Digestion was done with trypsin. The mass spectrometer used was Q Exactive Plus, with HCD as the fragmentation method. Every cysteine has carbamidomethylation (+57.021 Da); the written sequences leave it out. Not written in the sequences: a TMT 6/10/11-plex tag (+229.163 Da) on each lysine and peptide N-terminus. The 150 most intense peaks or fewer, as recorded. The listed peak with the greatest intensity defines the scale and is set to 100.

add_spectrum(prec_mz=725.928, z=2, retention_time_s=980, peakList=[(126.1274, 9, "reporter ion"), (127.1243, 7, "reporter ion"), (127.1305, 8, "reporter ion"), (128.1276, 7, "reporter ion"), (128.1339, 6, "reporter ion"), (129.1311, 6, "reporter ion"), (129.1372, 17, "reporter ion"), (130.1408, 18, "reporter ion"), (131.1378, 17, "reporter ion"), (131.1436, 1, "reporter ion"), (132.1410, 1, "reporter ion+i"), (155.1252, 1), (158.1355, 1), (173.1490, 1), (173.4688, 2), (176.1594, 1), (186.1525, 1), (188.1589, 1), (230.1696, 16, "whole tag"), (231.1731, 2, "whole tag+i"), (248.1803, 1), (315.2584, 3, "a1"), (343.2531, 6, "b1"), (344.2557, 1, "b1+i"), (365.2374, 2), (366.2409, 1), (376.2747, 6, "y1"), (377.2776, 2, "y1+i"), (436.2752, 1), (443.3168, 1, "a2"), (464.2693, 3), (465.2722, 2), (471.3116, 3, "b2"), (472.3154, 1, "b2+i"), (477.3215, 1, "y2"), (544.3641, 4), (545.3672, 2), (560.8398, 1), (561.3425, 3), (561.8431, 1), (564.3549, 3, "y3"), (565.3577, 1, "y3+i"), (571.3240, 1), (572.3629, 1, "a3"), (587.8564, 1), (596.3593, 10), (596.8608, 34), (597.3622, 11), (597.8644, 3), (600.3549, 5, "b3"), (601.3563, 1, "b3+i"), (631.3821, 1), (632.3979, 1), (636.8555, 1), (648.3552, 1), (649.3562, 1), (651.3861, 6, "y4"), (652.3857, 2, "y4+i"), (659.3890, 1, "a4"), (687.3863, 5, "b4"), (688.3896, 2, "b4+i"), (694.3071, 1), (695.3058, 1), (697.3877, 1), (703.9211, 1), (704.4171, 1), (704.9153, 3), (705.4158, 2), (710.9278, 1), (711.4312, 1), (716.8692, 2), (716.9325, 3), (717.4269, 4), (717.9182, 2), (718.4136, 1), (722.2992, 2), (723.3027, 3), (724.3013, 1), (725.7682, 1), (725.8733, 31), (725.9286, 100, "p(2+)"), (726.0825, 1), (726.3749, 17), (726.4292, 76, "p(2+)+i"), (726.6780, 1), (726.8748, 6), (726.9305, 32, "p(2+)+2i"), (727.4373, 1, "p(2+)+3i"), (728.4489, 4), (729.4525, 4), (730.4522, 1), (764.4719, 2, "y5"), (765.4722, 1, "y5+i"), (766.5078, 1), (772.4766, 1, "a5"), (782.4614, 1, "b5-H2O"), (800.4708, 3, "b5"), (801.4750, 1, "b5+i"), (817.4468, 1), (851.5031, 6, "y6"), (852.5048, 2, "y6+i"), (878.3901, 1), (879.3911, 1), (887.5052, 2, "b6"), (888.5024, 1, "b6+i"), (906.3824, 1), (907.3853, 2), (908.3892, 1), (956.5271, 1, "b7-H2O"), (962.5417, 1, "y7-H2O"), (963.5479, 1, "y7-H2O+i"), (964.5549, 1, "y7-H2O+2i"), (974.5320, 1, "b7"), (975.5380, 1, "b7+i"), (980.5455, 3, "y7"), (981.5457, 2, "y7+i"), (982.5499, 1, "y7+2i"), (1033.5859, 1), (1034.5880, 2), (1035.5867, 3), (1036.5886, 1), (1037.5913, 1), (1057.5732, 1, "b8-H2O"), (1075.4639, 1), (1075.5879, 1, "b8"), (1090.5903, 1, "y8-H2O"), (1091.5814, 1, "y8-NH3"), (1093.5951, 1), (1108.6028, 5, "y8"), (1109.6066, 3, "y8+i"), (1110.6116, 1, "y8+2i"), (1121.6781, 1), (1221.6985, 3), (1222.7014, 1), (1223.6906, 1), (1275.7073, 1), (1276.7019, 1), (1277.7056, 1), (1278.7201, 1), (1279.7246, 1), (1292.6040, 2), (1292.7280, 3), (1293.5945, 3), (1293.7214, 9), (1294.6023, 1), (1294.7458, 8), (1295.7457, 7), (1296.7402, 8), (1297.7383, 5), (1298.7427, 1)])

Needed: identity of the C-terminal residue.
K (lysine).

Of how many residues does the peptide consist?
It has 9 residues.

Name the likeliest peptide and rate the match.
LQESISSTK, probability 0.99

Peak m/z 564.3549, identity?
m/z 564.3549, ion y3, the last 3 residues (STK), charge 1+.

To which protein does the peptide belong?
Putative aryl-alcohol protein (CTHT_0046570, G0S9N9, Chaetomium thermophilum), residues 9 to 17.

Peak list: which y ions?
y1, y2, y3, y4, y5, y6, y7 and y8.